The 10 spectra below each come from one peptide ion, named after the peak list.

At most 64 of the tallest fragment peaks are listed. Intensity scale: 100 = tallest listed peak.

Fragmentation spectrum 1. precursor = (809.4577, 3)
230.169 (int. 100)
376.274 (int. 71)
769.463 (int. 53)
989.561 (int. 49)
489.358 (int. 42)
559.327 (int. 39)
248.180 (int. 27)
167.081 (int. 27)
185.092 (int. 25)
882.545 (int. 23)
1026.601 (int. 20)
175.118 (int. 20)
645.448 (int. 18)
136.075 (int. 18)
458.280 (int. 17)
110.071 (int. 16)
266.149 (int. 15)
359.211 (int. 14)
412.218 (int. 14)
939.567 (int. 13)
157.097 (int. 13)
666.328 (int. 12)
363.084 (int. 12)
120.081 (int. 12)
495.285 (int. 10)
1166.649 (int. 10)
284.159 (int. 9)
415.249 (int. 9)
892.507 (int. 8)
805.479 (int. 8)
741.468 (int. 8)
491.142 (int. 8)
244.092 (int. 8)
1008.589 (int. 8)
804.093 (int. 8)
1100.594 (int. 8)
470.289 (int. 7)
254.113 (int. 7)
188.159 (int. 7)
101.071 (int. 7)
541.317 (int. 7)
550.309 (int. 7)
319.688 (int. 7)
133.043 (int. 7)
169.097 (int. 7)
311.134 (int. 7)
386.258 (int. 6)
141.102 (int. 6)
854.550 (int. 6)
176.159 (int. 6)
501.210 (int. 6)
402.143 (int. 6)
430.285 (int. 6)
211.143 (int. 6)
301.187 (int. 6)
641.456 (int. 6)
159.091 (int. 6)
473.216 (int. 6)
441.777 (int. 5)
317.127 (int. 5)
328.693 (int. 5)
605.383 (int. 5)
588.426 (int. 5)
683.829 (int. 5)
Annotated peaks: 376.27 y_1+ +K(tmt); 489.36 y_2+ +I; 588.43 y_3+ +V; 645.45 y_4+ +G; 805.48 y_5+ +C(cam); 892.51 y_6+ +S; 989.56 y_7+ +P; 495.29 y_7++; 359.21 b_1+ +(tmt)-E; 458.28 b_2+ +V; 559.33 b_3+ +T; 769.46 b_5+ +PL; 882.55 b_6+ +I; 939.57 b_7+ +G; 1026.60 b_8+ +S; 1100.59 y_8-NH3+; 550.31 y_8-H2O++; 541.32 b_3-H2O+; 1008.59 b_8-H2O+; 430.29 a_2+; 741.47 a_5+; 854.55 a_6+; 157.10 internal GV; 167.08 internal SP-H2O; 185.09 internal SP; 211.14 internal PL; 266.15 internal PSV-H2O; 284.16 internal PSV; 317.13 internal C(cam)GV; 402.14 internal PSC(cam)G; 412.22 internal PSVQ; 501.21 internal PSC(cam)GV; 101.07 immonium Q; 133.04 immonium C(cam); 230.17 tag ion
Hits:
- (tmt)-EVTPLIGSPSVQPSC(cam)GVIK(tmt) (secure, 99%)
Mods: a TMT 6/10/11-plex tag on the N-terminus, carbamidomethylation on C15 and a TMT 6/10/11-plex tag on K19
Bond coverage: 14 of 18
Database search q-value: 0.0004
Order taken from the database: P4-L5, P9-Q12

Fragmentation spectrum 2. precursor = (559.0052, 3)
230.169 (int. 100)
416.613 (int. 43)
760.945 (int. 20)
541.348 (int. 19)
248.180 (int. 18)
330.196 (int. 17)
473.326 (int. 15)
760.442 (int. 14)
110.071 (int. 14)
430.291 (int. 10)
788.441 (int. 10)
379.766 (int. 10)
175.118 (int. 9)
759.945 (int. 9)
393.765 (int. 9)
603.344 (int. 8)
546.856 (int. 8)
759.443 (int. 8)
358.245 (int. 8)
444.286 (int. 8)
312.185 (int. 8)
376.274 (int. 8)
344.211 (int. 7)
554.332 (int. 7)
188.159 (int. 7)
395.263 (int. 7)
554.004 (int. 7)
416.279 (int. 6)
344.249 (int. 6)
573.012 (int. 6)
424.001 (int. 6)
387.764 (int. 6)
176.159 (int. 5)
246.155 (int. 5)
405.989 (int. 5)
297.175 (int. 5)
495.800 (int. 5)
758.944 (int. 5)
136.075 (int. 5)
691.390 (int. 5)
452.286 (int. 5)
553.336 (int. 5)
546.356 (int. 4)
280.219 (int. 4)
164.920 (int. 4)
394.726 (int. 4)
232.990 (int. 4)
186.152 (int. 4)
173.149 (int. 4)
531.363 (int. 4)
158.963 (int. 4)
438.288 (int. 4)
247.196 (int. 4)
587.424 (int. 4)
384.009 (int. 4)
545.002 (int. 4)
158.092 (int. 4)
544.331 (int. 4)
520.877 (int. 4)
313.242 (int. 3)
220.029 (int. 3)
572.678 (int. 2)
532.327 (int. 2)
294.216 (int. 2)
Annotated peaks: 376.27 y_1+ +K(tmt); 691.39 y_4+ +SNN; 788.44 y_5+ +P; 394.73 y_5++; 587.42 b_1+ +(tmt)-K(tmt); 294.22 b_1++; 358.25 b_2++ +Q; 393.77 b_3++ +A; 444.29 b_4++ +T; 230.17 tag ion
Hits:
- (tmt)-K(tmt)QATPSNNK(tmt) (probable, 90%)
Mods: a TMT 6/10/11-plex tag on the N-terminus, a TMT 6/10/11-plex tag on K1 and a TMT 6/10/11-plex tag on K9
Bond coverage: 6 of 8
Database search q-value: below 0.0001
Order taken from the database: S6-N8

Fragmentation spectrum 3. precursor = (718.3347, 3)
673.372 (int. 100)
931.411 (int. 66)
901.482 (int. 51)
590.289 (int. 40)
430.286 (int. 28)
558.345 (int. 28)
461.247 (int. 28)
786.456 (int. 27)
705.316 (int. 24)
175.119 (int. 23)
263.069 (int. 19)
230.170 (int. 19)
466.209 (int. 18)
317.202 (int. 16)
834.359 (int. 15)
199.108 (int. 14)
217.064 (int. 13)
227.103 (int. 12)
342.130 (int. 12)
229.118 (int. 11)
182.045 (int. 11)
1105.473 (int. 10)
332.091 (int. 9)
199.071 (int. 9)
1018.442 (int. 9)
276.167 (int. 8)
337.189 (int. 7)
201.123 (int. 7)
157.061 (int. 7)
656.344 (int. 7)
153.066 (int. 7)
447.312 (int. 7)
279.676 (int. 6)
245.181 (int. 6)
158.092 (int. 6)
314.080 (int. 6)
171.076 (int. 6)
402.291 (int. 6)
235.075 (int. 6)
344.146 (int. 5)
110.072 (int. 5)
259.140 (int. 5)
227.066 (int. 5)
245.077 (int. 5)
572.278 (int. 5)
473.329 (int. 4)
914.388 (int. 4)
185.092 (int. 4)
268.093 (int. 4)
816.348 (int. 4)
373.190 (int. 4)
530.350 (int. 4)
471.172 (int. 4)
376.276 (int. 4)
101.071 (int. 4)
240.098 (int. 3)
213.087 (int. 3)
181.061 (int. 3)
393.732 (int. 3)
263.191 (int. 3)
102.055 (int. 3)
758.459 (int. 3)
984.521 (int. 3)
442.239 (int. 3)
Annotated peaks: 175.12 y_1+ +R; 276.17 y_2+ +T; 461.25 y_4+ +GQ; 590.29 y_5+ +E; 705.32 y_6+ +D; 834.36 y_7+ +E; 931.41 y_8+ +P; 466.21 y_8++; 1018.44 y_9+ +S; 1105.47 y_10+ +S; 317.20 b_1+ +(tmt)-S; 430.29 b_2+ +L; 558.35 b_3+ +Q; 673.37 b_4+ +D; 786.46 b_5+ +L; 901.48 b_6+ +D; 158.09 y_1-NH3+; 259.14 y_2-NH3+; 572.28 y_5-H2O+; 816.35 y_7-H2O+; 914.39 y_8-NH3+; 656.34 b_4-NH3+; 984.52 b_7-CH4SO+; 402.29 a_2+; 530.35 a_3+; 758.46 a_5+; 185.09 internal SP; 199.11 internal PE-CO; 201.12 internal DL-CO; 217.06 internal M(ox)S-H2O; 227.07 internal ED-H2O; 227.10 internal PE; 229.12 internal DL; 235.08 internal M(ox)S; 245.08 internal ED; 263.07 internal DM(ox); 342.13 internal PED; 344.15 internal DLD; 471.17 internal PEDE; 101.07 immonium Q; 102.06 immonium E; 230.17 tag ion
Hits:
- (tmt)-SLQDLDM(ox)SSPEDEGQTR (secure, 99%)
Mods: a TMT 6/10/11-plex tag on the N-terminus and oxidation on M7
Bond coverage: 15 of 16
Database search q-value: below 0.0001
Order taken from the database: G14-Q15

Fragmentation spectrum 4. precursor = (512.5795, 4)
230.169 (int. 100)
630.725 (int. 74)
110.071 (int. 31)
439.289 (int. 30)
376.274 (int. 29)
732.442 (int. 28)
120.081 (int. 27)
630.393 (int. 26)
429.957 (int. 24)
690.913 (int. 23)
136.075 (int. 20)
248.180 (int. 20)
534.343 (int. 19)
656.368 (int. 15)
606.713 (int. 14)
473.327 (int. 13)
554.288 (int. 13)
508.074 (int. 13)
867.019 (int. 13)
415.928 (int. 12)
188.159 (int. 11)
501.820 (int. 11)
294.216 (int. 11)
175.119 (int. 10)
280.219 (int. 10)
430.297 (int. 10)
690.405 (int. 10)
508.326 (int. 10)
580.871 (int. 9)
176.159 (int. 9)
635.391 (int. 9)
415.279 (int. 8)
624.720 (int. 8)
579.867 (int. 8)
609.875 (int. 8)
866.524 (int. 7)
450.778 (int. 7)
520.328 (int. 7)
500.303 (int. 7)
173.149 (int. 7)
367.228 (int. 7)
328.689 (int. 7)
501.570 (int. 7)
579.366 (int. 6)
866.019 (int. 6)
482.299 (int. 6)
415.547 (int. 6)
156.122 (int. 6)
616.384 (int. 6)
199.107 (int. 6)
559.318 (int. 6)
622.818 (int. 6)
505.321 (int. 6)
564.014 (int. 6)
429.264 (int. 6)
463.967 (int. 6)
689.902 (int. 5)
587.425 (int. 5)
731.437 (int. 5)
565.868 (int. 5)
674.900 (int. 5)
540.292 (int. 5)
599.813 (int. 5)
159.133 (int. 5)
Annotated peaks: 376.27 y_1+ +K(tmt); 534.34 y_3+ +GT; 635.39 y_4+ +T; 732.44 y_5+ +P; 609.88 y_7++ +K(tmt)E; 587.43 b_1+ +(tmt)-K(tmt); 294.22 b_1++; 415.28 b_3++ +LE; 439.29 b_5+++ +K(tmt)E; 505.32 b_7+++ +PT; 508.07 p-H2O++++; 230.17 tag ion; 508.33 p-H2O++++ M+1
Hits:
- (tmt)-K(tmt)LEK(tmt)EPTGTK(tmt) (secure, 99%)
Mods: a TMT 6/10/11-plex tag on the N-terminus, a TMT 6/10/11-plex tag on K1, a TMT 6/10/11-plex tag on K4 and a TMT 6/10/11-plex tag on K10
Bond coverage: 6 of 9
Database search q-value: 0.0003
Order taken from the database: L2-E3, K4-E5, G8-T9

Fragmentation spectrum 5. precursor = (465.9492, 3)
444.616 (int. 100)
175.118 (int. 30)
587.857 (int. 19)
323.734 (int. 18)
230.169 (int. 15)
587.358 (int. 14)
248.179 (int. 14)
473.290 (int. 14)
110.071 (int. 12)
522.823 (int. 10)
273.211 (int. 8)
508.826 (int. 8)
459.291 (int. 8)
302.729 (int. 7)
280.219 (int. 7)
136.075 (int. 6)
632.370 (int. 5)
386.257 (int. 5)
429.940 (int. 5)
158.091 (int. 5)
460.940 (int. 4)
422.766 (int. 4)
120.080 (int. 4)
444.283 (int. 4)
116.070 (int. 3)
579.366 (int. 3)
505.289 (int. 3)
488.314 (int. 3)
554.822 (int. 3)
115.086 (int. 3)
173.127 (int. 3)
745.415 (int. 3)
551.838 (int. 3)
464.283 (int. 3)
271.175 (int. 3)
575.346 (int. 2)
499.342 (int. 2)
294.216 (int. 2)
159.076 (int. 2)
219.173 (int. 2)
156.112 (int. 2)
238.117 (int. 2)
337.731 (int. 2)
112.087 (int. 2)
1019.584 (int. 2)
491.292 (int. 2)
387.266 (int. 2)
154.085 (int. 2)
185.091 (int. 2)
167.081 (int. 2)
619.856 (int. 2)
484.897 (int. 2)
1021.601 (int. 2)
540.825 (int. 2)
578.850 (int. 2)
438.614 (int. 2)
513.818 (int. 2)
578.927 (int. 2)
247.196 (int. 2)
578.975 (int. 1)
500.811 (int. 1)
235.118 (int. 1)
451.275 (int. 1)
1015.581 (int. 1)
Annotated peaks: 175.12 y_1+ +R; 387.27 y_3+ +VI; 488.31 y_4+ +T; 575.35 y_5+ +S; 294.22 b_1++ +(tmt)-K(tmt); 337.73 b_2++ +S; 505.29 b_5++ +M(ox)ST; 554.82 b_6++ +V; 158.09 y_1-NH3+; 271.18 y_2-NH3+; 745.42 y_7-CH4SO+; 444.62 p-CH4SO+++; 112.09 immonium R-NH3; 230.17 tag ion
Hits:
- (tmt)-K(tmt)SM(ox)STVIR (probable, 90%)
Mods: a TMT 6/10/11-plex tag on the N-terminus, a TMT 6/10/11-plex tag on K1 and oxidation on M3
Bond coverage: 7 of 7
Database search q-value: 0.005
Order taken from the database: none

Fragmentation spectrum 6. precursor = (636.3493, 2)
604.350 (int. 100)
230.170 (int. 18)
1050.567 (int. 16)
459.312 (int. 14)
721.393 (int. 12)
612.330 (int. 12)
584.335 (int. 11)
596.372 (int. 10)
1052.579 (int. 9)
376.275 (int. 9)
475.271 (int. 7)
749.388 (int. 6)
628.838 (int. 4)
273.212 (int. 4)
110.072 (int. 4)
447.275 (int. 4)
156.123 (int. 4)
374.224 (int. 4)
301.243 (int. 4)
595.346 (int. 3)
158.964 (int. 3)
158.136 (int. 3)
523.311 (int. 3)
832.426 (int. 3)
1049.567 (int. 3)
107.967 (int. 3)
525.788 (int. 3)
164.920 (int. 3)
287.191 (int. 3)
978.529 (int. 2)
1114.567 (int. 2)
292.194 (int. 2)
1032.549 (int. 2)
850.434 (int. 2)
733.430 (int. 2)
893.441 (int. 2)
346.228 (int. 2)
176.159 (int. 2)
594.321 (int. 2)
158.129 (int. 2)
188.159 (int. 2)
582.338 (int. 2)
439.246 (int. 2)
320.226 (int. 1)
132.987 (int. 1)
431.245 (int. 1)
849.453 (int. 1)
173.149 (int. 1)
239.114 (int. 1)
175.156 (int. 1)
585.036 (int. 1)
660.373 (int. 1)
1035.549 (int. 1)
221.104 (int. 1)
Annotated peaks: 376.28 y_1+ +K(tmt); 523.31 y_2+ +M(ox); 660.37 y_3+ +H; 287.19 b_1+ +(tmt)-G; 374.22 b_2+ +S; 475.27 b_3+ +T; 612.33 b_4+ +H; 749.39 b_5+ +H; 459.31 y_2-CH4SO+; 596.37 y_3-CH4SO+; 733.43 y_4-CH4SO+; 594.32 b_4-H2O+; 832.43 b_6-CH4SO+; 346.23 a_2+; 447.28 a_3+; 584.34 a_4+; 721.39 a_5+; 604.35 p-CH4SO++; 110.07 immonium H; 230.17 tag ion
Hits:
- (tmt)-GSTHHM(ox)K(tmt) (secure, 99%)
Mods: a TMT 6/10/11-plex tag on the N-terminus, oxidation on M6 and a TMT 6/10/11-plex tag on K7
Bond coverage: 6 of 6
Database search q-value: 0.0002
Order taken from the database: none

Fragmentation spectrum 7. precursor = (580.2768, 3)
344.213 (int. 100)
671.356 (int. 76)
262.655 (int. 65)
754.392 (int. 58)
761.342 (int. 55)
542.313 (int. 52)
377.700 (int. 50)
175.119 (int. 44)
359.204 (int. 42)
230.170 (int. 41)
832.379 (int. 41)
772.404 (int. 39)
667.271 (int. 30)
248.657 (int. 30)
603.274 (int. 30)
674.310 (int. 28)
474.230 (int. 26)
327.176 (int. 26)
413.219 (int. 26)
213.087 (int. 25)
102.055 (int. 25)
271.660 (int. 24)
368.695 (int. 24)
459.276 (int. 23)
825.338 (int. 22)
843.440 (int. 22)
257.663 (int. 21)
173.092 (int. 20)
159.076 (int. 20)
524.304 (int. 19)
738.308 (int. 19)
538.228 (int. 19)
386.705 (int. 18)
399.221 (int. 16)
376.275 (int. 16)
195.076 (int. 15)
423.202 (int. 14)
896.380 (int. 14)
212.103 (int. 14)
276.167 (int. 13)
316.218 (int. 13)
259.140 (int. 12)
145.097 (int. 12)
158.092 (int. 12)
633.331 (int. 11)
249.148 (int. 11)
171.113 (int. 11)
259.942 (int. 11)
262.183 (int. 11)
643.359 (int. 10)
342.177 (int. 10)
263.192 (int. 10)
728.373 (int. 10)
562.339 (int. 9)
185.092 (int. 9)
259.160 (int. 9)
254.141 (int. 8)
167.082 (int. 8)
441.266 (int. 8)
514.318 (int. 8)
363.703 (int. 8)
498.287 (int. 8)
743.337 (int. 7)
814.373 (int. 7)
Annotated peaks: 175.12 y_1+ +R; 276.17 y_2+ +T; 423.20 y_3+ +M(ox); 212.10 y_3++; 538.23 y_4+ +D; 667.27 y_5+ +E; 738.31 y_6+ +A; 825.34 y_7+ +S; 896.38 y_8+ +A; 344.21 b_1+ +(tmt)-N; 441.27 b_2+ +P; 542.31 b_3+ +T; 671.36 b_4+ +E; 772.40 b_5+ +T; 843.44 b_6+ +A; 158.09 y_1-NH3+; 259.14 y_2-NH3+; 359.20 y_3-CH4SO+; 474.23 y_4-CH4SO+; 603.27 y_5-CH4SO+; 674.31 y_6-CH4SO+; 761.34 y_7-CH4SO+; 832.38 y_8-CH4SO+; 524.30 b_3-H2O+; 754.39 b_5-H2O+; 316.22 a_1+; 514.32 a_3+; 643.36 a_4+; 145.10 internal TA-CO; 159.08 internal AS; 173.09 internal TA; 102.06 immonium E; 230.17 tag ion
Hits:
- (tmt)-NPTETAASAEDM(ox)TR (probable, 90%)
Mods: a TMT 6/10/11-plex tag on the N-terminus and oxidation on M12
Bond coverage: 13 of 13
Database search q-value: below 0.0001
Order taken from the database: none

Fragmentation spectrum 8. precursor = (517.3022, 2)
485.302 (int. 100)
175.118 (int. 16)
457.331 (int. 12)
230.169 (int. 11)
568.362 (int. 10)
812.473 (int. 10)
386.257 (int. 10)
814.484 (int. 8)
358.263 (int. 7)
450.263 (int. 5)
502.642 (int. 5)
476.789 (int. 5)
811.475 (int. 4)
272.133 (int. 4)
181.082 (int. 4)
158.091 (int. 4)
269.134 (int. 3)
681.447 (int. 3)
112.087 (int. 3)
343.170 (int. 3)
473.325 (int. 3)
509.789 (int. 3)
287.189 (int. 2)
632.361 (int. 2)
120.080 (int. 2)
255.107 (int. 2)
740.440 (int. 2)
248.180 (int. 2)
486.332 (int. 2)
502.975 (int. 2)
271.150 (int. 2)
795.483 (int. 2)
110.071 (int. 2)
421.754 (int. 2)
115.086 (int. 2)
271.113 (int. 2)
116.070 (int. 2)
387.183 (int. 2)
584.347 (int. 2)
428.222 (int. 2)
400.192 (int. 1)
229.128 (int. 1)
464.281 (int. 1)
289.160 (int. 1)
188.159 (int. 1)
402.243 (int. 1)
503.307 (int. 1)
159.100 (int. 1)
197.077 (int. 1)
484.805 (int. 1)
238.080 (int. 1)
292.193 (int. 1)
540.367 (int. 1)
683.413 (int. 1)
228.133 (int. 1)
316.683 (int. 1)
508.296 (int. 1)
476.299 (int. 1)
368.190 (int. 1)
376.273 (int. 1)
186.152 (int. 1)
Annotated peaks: 175.12 y_1+ +R; 289.16 y_2+ +N; 402.24 y_3+ +L; 287.19 b_1+ +(tmt)-G; 386.26 b_2+ +V; 632.36 b_4+ +VM(ox); 158.09 y_1-NH3+; 271.15 y_2-H2O+; 272.13 y_2-NH3+; 584.35 y_5-CH4SO+; 683.41 y_6-CH4SO+; 568.36 b_4-CH4SO+; 681.45 b_5-CH4SO+; 795.48 b_6-CH4SO+; 358.26 a_2+; 457.33 a_3+; 485.30 p-CH4SO++; 508.30 p-H2O++; 112.09 immonium R-NH3; 230.17 tag ion
Hits:
- (tmt)-GVVM(ox)LNR (secure, 98%)
Mods: a TMT 6/10/11-plex tag on the N-terminus and oxidation on M4
Bond coverage: 5 of 6
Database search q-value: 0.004
Order taken from the database: V3-M4

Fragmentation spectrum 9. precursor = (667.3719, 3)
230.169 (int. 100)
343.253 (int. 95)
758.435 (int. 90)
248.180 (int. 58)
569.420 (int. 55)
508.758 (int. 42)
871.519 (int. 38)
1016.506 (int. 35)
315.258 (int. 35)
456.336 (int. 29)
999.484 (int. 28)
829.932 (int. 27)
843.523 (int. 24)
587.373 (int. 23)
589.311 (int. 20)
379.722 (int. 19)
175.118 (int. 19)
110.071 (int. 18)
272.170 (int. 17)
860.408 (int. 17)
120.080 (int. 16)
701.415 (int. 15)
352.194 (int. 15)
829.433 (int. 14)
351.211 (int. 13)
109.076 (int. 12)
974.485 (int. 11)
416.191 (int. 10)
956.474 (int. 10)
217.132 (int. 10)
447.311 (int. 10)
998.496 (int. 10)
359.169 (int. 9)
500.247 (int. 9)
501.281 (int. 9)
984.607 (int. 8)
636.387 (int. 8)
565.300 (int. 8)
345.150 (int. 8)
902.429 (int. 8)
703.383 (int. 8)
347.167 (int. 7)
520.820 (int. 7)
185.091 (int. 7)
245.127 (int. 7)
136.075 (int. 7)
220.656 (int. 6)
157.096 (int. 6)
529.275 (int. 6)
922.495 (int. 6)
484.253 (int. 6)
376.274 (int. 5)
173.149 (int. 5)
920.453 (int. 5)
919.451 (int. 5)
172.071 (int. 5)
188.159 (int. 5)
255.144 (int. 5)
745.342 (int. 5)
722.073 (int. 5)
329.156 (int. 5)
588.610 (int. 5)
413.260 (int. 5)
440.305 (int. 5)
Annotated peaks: 175.12 y_1+ +R; 272.17 y_2+ +P; 703.38 y_6+; 352.19 y_6++; 919.45 y_8+ +SE; 1016.51 y_9+ +P; 508.76 y_9++; 565.30 y_10++ +I; 829.43 y_15++; 343.25 b_1+ +(tmt)-L; 440.31 b_2+ +P; 587.37 b_3+ +F; 701.42 b_4+ +N; 758.44 b_5+ +G; 871.52 b_6+ +I; 984.61 b_7+ +I; 255.14 y_2-NH3+; 902.43 y_8-NH3+; 998.50 y_9-H2O+; 999.48 y_9-NH3+; 500.25 y_9-NH3++; 315.26 a_1+; 843.52 a_6+; 157.10 internal PS-CO; 172.07 internal NG; 185.09 internal PS; 217.13 internal PF-CO; 245.13 internal PF; 359.17 internal PFN; 416.19 internal PFNG; 529.28 internal PFNGI; 120.08 immonium F; 230.17 tag ion; 829.93 y_15++ M+1; 920.45 y_8+ M+1
Hits:
- (tmt)-LPFNGIIPSESTSRPR (secure, 99%)
Mods: a TMT 6/10/11-plex tag on the N-terminus
Bond coverage: 11 of 15
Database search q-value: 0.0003
Order taken from the database: S9-E10, S11-R14

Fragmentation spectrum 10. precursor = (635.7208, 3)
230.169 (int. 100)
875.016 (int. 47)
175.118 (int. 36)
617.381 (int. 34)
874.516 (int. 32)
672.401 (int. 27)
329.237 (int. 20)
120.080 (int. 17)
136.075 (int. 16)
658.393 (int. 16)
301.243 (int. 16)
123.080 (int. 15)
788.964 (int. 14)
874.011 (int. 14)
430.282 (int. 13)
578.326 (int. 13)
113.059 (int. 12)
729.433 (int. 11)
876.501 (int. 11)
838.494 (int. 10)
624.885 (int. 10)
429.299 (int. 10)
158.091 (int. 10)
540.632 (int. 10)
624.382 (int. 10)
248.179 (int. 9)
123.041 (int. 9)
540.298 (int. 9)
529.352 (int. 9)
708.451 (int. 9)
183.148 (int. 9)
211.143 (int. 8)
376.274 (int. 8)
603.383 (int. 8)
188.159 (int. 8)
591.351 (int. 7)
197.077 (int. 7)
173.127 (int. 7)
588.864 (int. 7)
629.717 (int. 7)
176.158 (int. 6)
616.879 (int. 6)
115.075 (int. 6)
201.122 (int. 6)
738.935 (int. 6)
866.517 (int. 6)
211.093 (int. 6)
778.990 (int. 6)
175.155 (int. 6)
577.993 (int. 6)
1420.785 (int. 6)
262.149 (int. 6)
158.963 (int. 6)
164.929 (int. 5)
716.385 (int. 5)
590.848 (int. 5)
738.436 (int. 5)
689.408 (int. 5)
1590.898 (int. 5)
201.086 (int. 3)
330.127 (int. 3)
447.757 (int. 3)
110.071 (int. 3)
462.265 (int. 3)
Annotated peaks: 175.12 y_1+ +R; 262.15 y_2+ +S; 462.27 y_4+ +LS; 672.40 y_6+ +PL; 588.86 y_8++ +FK(tmt); 624.38 y_9++ +A; 738.44 y_11++ +VE; 788.96 y_12++ +T; 329.24 b_1+ +(tmt)-V; 430.28 b_2+ +T; 529.35 b_3+ +V; 658.39 b_4+ +E; 729.43 b_5+ +A; 876.50 b_6+ +F; 617.38 b_7++ +K(tmt); 778.99 b_10++ +PLL; 158.09 y_1-NH3+; 301.24 a_1+; 629.72 p-H2O+++; 120.08 immonium F; 230.17 tag ion; 624.89 y_9++ M+1; 738.94 y_11++ M+1
Hits:
- (tmt)-VTVEAFK(tmt)PLLSSR (secure, 99%)
Mods: a TMT 6/10/11-plex tag on the N-terminus and a TMT 6/10/11-plex tag on K7
Bond coverage: 11 of 12
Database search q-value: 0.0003
Order taken from the database: P8-L9

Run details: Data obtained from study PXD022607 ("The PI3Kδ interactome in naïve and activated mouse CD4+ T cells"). In terms of species, the sample is from Mus musculus. The sample: material: CD4+ T cell blasts; extract: streptavidin affinity purification; mixed: p110δ-AviTag vs control pull-down, unstimulated vs TCR-stimulated. Proteins were digested with trypsin. Spectra were recorded on Q Exactive Plus using HCD fragmentation.